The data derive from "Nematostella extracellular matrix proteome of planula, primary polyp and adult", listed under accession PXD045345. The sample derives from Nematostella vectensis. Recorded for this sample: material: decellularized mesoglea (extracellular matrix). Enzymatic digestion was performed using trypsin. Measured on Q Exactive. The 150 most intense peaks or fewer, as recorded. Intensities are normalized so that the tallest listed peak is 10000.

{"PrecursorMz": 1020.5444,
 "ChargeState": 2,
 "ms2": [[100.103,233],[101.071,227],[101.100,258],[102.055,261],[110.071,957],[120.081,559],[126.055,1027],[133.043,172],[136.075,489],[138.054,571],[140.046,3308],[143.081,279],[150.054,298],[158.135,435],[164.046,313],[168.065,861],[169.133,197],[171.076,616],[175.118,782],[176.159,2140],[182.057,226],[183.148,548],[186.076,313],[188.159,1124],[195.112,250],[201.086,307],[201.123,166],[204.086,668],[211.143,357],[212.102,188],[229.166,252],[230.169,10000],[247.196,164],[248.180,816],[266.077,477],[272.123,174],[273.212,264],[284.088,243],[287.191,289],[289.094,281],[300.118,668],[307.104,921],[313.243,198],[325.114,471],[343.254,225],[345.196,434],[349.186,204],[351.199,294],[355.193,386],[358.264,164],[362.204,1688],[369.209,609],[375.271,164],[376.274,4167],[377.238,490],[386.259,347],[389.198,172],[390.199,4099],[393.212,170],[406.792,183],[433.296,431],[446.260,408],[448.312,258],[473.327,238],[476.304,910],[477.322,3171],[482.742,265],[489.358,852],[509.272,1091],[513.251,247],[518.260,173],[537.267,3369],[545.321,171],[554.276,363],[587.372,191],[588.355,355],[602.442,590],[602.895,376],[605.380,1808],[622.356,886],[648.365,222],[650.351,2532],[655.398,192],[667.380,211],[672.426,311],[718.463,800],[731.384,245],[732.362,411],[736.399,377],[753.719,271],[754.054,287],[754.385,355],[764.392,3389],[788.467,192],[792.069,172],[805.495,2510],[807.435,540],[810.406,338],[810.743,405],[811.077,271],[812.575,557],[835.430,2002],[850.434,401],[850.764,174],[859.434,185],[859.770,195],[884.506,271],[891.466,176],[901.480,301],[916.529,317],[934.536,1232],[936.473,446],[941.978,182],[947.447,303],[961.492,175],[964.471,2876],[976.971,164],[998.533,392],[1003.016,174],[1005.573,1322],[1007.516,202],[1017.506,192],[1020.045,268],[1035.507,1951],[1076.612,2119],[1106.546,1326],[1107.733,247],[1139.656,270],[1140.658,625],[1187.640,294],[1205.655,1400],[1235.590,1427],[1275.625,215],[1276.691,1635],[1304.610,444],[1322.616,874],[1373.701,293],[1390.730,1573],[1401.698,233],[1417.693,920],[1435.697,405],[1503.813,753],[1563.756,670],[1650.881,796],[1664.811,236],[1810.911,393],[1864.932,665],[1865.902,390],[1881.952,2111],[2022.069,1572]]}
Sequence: [TMT6plex]-C[Carbamidomethyl]FLNAEAAESLQTK[TMT6plex] (99%)
PTMs: a TMT 6/10/11-plex tag on the N-terminus, carbamidomethylation on C1 and a TMT 6/10/11-plex tag on K14; Elemental formula: C83[13C]8H148N20[15N]2O28S; Calculated mass: 2039.0763 Da; Error: -1.0 ppm; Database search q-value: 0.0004; Precursor neutral mass: 2039.074 Da; Order taken from the database: none
Interpreted peaks:
230.169: whole tag
376.274: y1
390.199: b1
764.392: b4
537.267: b2
477.322: y2
964.471: b6
650.351: b3
805.495: y5
1076.612: y8
835.430: b5
1035.507: b7
605.380: y3
362.204: a1
1276.691: y10
1390.730: y11
1235.590: b9
1205.655: y9
1106.546: b8
1005.573: y7
934.536: y6
509.272: a2
1417.693: b11-H2O
622.356: a3
1322.616: b10
718.463: y4
1650.881: y13
1503.813: y12
1563.756: b12
120.081: imm(F)
807.435: a5
936.473: a6
1304.610: b10-H2O
1435.697: b11
736.399: a4
588.355: y3-NH3
916.529: y6-H2O
201.086: int AE
947.447: b6-NH3
1187.640: y9-H2O
1373.701: y11-NH3
143.081: int AA
102.055: imm(E)
1664.811: b13
101.071: imm(Q)
1007.516: a7
788.467: y5-NH3
1017.506: b7-H2O
587.372: y3-H2O
272.123: int AEA
133.043: imm(C(cam))
201.123: int SL
358.264: y1-H2O